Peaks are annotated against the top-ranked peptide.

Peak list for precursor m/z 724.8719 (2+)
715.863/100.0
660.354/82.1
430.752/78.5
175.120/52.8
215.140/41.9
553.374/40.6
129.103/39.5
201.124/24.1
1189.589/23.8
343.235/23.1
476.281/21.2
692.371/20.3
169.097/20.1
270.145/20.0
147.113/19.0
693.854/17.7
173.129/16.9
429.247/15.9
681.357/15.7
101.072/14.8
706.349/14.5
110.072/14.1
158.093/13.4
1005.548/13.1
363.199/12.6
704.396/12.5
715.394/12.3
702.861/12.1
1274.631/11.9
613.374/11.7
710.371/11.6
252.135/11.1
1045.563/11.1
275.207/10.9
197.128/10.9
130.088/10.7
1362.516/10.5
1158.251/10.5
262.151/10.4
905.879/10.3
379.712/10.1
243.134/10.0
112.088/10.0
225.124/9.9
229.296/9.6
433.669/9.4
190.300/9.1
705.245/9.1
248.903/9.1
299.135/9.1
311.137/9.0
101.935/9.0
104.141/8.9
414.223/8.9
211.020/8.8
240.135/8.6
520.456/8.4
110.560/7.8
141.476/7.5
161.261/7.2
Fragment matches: 175.12 -> y1, 262.15 -> y2, 363.20 -> y3, 476.28 -> y4, 704.40 -> y6, 430.75 -> y7^2+, 660.35 -> y12^2+, 243.13 -> b2, 1274.63 -> b12, 158.09 -> y1-17, 1189.59 -> y11-17, 225.12 -> b2-18, 215.14 -> a2, 715.86 -> p-18^2+, 112.09 -> immonium R-17
Hits:
#1 EIGSSDREVLTSR - almost certain
Modified residues: none | Formula: C58H101N19O24 | Monoisotopic mass: 1447.7267 Da | Backbone bonds with an ion: 8 of 12 | From protein: Polyribonucleotide nucleotidyltransferase 1, mitochondrial (Pnpt1, Q8K1R3) | Neutral mass: 1447.729 Da | Order not shown by the fragments: G3-D6, E8-V9

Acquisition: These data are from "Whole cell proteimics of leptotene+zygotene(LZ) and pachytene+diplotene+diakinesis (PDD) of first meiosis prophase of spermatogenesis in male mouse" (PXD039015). The sample originates from Mus musculus. The sample was digested using trypsin. Precursors were fragmented using HCD; instrument: Q Exactive Plus.